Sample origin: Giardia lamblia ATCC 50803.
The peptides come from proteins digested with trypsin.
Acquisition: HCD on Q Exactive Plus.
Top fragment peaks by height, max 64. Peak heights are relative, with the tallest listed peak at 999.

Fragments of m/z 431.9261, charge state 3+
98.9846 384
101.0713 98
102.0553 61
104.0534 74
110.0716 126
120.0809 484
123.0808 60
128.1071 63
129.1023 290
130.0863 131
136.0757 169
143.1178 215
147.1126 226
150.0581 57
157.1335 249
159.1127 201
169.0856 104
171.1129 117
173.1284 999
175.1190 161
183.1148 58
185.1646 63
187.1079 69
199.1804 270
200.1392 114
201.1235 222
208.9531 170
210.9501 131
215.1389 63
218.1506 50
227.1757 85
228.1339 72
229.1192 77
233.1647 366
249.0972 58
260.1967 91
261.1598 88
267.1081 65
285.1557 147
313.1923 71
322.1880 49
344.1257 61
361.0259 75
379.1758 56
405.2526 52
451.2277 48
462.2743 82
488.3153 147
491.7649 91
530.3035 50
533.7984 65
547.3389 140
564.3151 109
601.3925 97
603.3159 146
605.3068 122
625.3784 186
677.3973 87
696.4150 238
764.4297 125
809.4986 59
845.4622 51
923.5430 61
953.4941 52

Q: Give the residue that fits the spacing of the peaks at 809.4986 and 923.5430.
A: gap=114.0444; residue=asparagine (N); residue mass=114.0429

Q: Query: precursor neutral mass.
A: Applying (m/z − 1.00728) × 3 yields 1292.756 Da.

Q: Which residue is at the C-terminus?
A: Arginine (R).

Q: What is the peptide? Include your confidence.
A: TVGLNLAHSLLR - 99%

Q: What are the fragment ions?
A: 173.1284: a2, 696.4150: y6, 201.1235: b2, 625.3784: y5, 175.1190: y1, 488.3153: y4, 285.1557: internal GLN, 110.0716: H immonium, 462.2743: y8++, 313.1923: y5++, 923.5430: y8, 809.4986: y7, 183.1148: b2-H2O, 405.2526: y7++, 322.1880: internal LAH

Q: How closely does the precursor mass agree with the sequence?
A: The m/z should be 431.9261 in theory, so the error is 0.0 ppm.

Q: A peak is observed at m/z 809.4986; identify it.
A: The peak at m/z 809.4986 is assigned to y7, which represents the last 7 residues (LAHSLLR), charge 1+.